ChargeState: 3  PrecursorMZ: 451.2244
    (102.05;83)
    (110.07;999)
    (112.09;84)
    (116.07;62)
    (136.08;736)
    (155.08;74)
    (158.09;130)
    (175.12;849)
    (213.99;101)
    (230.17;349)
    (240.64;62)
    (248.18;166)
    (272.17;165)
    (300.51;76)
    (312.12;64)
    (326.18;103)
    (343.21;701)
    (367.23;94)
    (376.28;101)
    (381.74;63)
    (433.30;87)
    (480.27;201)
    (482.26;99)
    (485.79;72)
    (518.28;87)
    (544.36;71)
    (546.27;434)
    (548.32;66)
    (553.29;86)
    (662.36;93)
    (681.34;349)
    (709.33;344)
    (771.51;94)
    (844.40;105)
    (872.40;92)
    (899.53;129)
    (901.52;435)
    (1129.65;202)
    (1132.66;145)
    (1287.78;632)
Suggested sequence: (tmt)-DSGGYYHPAR (near certain)
Calculated mass: 1350.6520 Da | Share of listed intensity explained: 63% | Bonds covered: 5 of 9 | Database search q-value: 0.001 | From protein: Protein tyrosine phosphatase receptor type C-associated protein (PTPRCAP, Q14761) | Protein's organism: Homo sapiens | Order not shown by the fragments: D1-G4, P8-A9
Ion assignments: immonium H 110.07; y(1) 175.12; immonium Y 136.08; y(3) 343.21; b(4) 546.27; a(5) 681.34; whole tag 230.17; b(5) 709.33; y(4) 480.27; y(1)-NH3 158.09; a(6) 844.40; y(3)-NH3 326.18; b(6) 872.40; a(4) 518.28; immonium R-NH3 112.09; y(4)^2+ 240.64

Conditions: The sample was taken from Homo sapiens. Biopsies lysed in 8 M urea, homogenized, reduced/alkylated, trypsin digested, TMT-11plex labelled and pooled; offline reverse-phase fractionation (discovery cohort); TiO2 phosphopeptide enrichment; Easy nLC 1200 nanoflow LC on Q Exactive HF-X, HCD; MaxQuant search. Recorded for this sample: material: esophageal biopsy; multiplexed: Barrett's esophagus, paired adjacent normal and non-Barrett's control biopsies. Protein cleavage by trypsin. Spectra from Q Exactive HF-X. The peak lists were processed by MaxQuant, which moves fragments of known charge to their 1+ m/z.